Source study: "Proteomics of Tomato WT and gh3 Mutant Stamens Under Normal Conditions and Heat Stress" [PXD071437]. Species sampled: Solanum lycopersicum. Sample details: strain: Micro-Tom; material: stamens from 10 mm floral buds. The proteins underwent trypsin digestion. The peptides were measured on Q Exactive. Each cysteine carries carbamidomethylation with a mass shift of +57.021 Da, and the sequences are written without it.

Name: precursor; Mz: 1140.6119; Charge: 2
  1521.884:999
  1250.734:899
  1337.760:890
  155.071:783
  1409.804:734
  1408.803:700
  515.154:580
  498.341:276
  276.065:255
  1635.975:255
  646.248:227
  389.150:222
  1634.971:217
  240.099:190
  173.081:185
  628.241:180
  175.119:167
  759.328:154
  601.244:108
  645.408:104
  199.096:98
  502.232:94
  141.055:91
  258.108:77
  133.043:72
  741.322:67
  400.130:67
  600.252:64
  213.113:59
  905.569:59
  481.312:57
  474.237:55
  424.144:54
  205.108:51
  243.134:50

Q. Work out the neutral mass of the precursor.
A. Result 2279.209 Da; calc: (m/z − 1.00728) × 2.

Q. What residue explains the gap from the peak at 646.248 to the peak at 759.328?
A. Taking the difference yields 113.080, in agreement with leucine or isoleucine (L/I), residue mass 113.084.

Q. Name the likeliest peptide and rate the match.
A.
* EQCDLILASPFTLFFPLLR (0.99)

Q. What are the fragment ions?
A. 133.04 C(cam) immonium; 175.12 y1; 240.10 b2-H2O; 258.11 b2; 276.07 internal CD; 389.15 internal CDL; 400.13 b3-H2O; 481.31 y4-NH3; 498.34 y4; 502.23 internal CDLI; 515.15 b4-H2O; 628.24 b5-H2O; 645.41 y5; 646.25 b5; 741.32 b6-H2O; 759.33 b6; 905.57 y7; 1250.73 y10; 1337.76 y11; 1408.80 y12; 1409.80 y12 isotope; 1521.88 y13; 1634.97 y14; 1635.98 y14 isotope